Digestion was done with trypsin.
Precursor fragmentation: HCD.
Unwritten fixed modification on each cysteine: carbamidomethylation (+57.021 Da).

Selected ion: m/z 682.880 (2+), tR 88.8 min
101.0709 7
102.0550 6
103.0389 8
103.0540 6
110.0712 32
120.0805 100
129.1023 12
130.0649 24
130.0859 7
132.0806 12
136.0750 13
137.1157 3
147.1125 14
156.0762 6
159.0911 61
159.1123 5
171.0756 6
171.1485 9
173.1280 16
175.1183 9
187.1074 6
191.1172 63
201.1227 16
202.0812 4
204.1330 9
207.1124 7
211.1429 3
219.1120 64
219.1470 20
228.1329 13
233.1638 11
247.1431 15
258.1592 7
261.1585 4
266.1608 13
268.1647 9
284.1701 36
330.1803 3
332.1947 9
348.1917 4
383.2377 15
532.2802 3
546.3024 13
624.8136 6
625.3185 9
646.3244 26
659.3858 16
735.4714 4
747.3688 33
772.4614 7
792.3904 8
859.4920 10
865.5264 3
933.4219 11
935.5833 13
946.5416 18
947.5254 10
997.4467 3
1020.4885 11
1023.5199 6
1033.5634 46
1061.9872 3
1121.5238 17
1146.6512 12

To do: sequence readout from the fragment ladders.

Precursor: m/z 682.880; charge: 2+; neutral mass: 1363.745 Da.

y ladder, starting at 19.018 for water plus a proton, read from the C-terminus:
y1 147.1125: +128.0947 = K
y2 284.1701: +137.0576 = H
y3 383.2377: +99.0676 = V
y4 546.3024: +163.0647 = Y
y5 659.3858: +113.0834 = L/I
y6 772.4614: +113.0756 = L/I
y7 859.4920: +87.0306 = S
y8 946.5416: +87.0496 = S
y9 1033.5634: +87.0218 = S
y10 1146.6512: +113.0878 = L/I
MH+ - last y ion: 218.10 = tentatively A + F, order unknown

b ladder, starting at 1.007 for a proton, read from the N-terminus:
b2 219.1120: +218.1047 = tentatively A + F, order unknown
b3 332.1947: +113.0827 = L/I

From these steps alone: {218.1047}LSSSLLYVHK. L stands for leucine or isoleucine, which have the same mass.

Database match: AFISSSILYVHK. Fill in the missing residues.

218.1047: AF, 218.106 by calculation
Calculated mass 1363.750 Da; observed 1363.745 Da.

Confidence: very high, 99%
Ion assignments: 147.1125 -> y(1) | 284.1701 -> y(2) | 383.2377 -> y(3) | 546.3024 -> y(4) | 659.3858 -> y(5) | 772.4614 -> y(6) | 859.4920 -> y(7) | 946.5416 -> y(8) | 1033.5634 -> y(9) | 1146.6512 -> y(10) | 219.1120 -> b(2) | 332.1947 -> b(3) | 129.1023 -> y(1)-18 | 130.0859 -> y(1)-17 | 266.1608 -> y(2)-18 | 191.1172 -> a(2) | 173.1280 -> int(IS-28) | 201.1227 -> int(IS) | 233.1638 -> int(FI-28) | 261.1585 -> int(FI) | 330.1803 -> int(FIS-18) | 348.1917 -> int(FIS) | 110.0712 -> imm(H) | 120.0805 -> imm(F) | 136.0750 -> imm(Y)